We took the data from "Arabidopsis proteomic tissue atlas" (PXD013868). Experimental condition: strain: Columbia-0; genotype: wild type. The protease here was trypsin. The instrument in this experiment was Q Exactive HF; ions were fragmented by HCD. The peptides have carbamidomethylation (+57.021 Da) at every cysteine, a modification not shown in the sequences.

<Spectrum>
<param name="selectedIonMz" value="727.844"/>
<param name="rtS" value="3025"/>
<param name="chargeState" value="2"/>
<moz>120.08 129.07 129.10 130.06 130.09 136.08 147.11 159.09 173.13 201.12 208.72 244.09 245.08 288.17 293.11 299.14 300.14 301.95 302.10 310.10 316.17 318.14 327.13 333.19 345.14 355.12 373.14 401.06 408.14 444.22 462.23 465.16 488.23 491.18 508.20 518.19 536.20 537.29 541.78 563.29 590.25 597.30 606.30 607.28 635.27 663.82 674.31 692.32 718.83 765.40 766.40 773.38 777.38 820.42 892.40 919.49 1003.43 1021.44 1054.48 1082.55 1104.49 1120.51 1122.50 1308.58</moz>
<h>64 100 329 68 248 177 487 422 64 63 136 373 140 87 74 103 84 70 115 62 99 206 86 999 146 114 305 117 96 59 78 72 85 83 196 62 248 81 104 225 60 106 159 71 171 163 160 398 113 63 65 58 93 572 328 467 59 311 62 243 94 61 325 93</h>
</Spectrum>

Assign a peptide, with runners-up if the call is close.
AGDEYVKETEWK (very strong, 99%)

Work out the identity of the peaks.
y2 (333.19) | y6 (820.42) | y1 (147.11) | y7 (919.49) | immonium W (159.09) | y5 (692.32) | b3 (244.09) | y1-H2O (129.10) | b8 (892.40) | b10 (1122.50) | b4 (373.14) | b5 (536.20) | y1-NH3 (130.09) | y8 (1082.55) | y4 (563.29) | a5 (508.20) | immonium Y (136.08) | b6 (635.27) | y10++ (663.82) | y5-H2O (674.31) | y9++ (606.30) | a4 (345.14) | internal-DE (245.08) | internal-GDE (302.10) | b4-H2O (355.12) | parent-H2O++ (718.83) | y9-H2O++ (597.30) | y8++ (541.78) | b2 (129.07) | y2-NH3 (316.17) | internal-DEY (408.14) | b10-H2O (1104.49) | b11 (1308.58) | b9-H2O++ (488.23) | y3 (462.23) | internal-EY (293.11) | internal-GDEY (465.16) | b5-H2O (518.19) | y3-H2O (444.22)

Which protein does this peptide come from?
AT5g51950/MSG15_3 (MSG15.3, Q94KD2), residues 135 to 146; it is shared, with other genes numbering 5.

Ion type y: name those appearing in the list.
y1, y2, y3, y4, y5, y6, y7, y8, y9 and y10.

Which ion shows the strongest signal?
The m/z 333.19 peak is y2, meaning the last 2 residues (WK), charge 1+.